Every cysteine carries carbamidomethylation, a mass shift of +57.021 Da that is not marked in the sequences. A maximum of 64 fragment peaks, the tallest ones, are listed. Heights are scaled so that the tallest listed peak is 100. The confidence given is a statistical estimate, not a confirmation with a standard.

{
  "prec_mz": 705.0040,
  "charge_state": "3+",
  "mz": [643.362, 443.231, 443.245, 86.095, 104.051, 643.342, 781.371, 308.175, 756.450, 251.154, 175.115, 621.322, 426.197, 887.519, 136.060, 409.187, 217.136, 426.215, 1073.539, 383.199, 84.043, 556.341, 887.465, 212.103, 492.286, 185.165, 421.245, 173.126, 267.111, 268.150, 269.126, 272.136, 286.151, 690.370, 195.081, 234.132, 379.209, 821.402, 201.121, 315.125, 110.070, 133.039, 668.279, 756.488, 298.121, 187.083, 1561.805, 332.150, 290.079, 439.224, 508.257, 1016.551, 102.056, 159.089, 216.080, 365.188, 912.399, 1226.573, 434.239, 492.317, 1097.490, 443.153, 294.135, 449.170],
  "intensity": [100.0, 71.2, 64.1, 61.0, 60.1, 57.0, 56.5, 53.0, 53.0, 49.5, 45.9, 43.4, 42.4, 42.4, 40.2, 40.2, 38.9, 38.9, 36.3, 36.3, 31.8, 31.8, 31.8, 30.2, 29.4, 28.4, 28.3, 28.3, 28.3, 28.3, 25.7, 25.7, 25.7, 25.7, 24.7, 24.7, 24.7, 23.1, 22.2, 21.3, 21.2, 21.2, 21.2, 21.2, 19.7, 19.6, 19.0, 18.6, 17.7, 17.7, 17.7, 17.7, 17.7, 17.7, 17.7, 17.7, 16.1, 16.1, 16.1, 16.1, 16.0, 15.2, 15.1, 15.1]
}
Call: IHGLAECMQGEMISLPGNR
Confidence: 0.99
Other contenders: none
Chemical formula: C87H145N27O28S3
Monoisotopic mass: 2111.9915 Da
Bond coverage: 11 of 18
From protein: ATP synthase subunit alpha (atpA, A6TG38)
Species: Klebsiella pneumoniae
Measured neutral mass: 2111.990 Da
Order taken from the database: I1-H2, L4-A5, E6-C7, S14-L15, P16-R19
Marked peaks: 84.043 is imm E-H2O; 86.095 is imm L/I; 102.056 is imm E; 104.051 is imm M; 110.070 is imm H; 251.154 is b2+; 269.126 is int PGN; 272.136 is y2-NH3+; 308.175 is b3+; 379.209 is int HGLA; 426.215 is y4-NH3+; 443.231 is y4+; 492.286 is b5+; 643.362 is y6+; 756.450 is y7+; 781.371 is b7+; 887.465 is y8+; 912.399 is b8+; 1073.539 is y10+; 1097.490 is b10+

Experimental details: The analysed material came from Klebsiella pneumoniae. Sample conditions: extract: phosphopeptide enrichment. Digest: trypsin. MS used: TripleTOF 5600.